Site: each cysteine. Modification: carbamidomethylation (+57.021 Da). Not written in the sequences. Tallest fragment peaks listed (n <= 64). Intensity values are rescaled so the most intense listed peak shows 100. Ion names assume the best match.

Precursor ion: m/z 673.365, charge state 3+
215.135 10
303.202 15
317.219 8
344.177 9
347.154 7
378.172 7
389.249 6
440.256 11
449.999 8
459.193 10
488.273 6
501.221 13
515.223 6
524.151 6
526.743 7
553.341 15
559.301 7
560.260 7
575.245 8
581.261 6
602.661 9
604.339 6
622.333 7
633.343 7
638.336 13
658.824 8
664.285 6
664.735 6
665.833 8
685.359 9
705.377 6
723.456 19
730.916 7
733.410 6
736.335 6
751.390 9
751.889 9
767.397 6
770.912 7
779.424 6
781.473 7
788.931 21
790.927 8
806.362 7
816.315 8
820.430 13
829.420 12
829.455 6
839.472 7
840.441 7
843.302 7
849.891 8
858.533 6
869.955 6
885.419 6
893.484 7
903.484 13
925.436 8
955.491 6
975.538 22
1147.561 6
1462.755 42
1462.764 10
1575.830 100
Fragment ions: 303.202 [y3], 440.256 [y4], 553.341 [y5], 723.456 [y7], 975.538 [y9], 488.273 [y9++], 1462.764 [y14], 1575.830 [y15], 344.177 [b3], 779.424 [y15-H2O++], 829.455 [y16-NH3++], 893.484 [y17-H2O++]
Call: TIEVIGSTELHDAVIHGVK, probability 0.90
Chemical formula: C89H148N24O29
Bond coverage: 8 of 18
Order not shown by the fragments: T1-E3, G6-L10, H11-D12, A13-V14, G17-K19

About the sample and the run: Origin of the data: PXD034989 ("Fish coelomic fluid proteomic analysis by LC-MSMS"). The proteins had been digested by trypsin. Instrument | timsTOF Pro.